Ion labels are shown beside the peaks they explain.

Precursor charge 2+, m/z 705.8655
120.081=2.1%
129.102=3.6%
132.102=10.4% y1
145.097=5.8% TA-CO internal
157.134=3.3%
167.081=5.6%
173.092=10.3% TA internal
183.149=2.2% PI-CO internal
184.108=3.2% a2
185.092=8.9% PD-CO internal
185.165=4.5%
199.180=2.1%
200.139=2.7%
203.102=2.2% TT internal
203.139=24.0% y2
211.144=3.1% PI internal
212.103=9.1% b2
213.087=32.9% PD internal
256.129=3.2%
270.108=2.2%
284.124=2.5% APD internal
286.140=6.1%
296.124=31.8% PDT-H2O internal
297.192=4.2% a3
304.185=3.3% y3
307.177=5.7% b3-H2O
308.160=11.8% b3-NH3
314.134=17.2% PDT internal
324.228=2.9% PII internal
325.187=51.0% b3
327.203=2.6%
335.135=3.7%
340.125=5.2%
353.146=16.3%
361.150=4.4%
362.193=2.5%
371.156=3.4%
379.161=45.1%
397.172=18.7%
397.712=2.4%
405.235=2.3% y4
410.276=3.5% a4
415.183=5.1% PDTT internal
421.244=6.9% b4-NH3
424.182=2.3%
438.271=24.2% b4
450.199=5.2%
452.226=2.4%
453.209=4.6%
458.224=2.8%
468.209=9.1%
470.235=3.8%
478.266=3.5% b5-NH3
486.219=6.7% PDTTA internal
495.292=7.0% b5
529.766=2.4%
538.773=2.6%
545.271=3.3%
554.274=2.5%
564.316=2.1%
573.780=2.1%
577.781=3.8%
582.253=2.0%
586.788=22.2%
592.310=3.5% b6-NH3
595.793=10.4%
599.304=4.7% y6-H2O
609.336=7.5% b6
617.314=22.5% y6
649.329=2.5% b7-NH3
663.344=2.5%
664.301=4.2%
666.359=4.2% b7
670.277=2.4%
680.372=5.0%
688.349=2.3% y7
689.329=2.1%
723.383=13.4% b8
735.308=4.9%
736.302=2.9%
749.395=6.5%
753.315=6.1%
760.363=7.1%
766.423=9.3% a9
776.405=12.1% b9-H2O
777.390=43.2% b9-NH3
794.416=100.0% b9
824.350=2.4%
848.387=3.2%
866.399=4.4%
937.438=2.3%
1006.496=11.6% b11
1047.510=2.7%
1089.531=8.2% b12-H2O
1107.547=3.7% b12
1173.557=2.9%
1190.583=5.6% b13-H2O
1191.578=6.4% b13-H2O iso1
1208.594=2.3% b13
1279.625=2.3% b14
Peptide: NPIIGNGGAPDTTAL - confident
Theoretical neutral mass: 1409.7151 Da
Precursor mass error: +1.0 ppm
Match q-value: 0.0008
Taxon: Homo sapiens
Observed mass: 1409.716 Da
Residues the ladder does not order: N1-P2, P10-D11

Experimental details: Species: Homo sapiens. Experimental condition: extract: HLA-I bound peptides (immunoprecipitation). Prep note: protease digestion skipped. Spectra from Orbitrap Fusion Lumos, fragmentation method HCD.